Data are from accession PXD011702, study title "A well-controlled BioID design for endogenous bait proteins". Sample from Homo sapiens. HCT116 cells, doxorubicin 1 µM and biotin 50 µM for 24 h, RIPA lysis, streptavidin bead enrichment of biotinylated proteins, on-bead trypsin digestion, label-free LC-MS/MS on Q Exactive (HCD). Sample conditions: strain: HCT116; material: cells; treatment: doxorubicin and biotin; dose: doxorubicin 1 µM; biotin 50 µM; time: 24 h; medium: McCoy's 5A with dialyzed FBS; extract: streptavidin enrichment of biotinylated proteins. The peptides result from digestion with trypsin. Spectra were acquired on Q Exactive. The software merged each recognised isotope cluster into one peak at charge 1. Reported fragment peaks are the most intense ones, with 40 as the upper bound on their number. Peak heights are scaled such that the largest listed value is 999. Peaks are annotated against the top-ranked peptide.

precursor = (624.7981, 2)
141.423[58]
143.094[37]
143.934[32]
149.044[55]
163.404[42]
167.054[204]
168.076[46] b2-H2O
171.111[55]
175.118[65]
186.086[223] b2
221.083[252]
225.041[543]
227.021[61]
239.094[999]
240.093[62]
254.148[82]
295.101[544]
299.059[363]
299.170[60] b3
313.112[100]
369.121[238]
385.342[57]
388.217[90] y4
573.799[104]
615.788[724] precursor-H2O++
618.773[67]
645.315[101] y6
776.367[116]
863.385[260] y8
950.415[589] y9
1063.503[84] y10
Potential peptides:
#1 QGISSMQESGPK [0.99]
Molecular formula: C50H85N15O20S
Calculated mass: 1247.5816 Da
Mass error: +0.0 ppm
Share of listed intensity explained: 34%
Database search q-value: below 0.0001
Source protein: Transcription initiation factor IIE subunit beta (GTF2E2, P29084)
Stretches of unproven order: Q1-G2, S5-M6, Q7-E8, S9-K12